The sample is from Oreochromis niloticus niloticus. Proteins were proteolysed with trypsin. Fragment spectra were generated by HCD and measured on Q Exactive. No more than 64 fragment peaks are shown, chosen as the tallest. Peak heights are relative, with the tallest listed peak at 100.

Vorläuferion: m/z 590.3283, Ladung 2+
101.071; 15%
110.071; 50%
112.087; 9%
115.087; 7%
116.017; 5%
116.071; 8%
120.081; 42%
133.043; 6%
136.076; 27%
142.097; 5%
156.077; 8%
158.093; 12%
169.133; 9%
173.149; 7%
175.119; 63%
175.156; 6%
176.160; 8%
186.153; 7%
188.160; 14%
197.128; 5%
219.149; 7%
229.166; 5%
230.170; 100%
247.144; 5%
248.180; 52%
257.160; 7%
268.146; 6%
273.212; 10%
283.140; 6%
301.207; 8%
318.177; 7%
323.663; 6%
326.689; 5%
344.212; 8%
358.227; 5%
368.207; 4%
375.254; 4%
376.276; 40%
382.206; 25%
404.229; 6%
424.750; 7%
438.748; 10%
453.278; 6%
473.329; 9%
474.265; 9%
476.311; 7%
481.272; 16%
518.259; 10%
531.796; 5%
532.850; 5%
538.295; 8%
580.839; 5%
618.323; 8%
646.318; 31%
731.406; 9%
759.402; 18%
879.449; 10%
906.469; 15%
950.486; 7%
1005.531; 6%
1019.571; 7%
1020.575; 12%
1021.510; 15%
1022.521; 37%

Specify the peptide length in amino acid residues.
Number of residues: 8.

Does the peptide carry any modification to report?
Yes, report a TMT 6/10/11-plex tag on the N-terminus and carbamidomethylation on C3.

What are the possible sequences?
* (+229.16)-AGC(+57.02)QIFVR | 99%

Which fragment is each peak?
101.07 [Imm-Q], 112.09 [Imm-R-NH3], 120.08 [Imm-F], 133.04 [Imm-C(cam)], 158.09 [y1-NH3], 175.12 [y1], 230.17 [tag ion], 257.16 [y2-NH3], 273.21 [a1], 301.21 [b1], 358.23 [b2], 404.23 [y3-NH3], 518.26 [b3], 618.32 [a4], 646.32 [b4], 731.41 [a5], 759.40 [b5], 879.45 [y7], 906.47 [b6], 1005.53 [b7]

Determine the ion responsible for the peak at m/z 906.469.
The peak at m/z 906.469 belongs to b6, i.e. the first 6 residues (AGCQIF), charge 1+.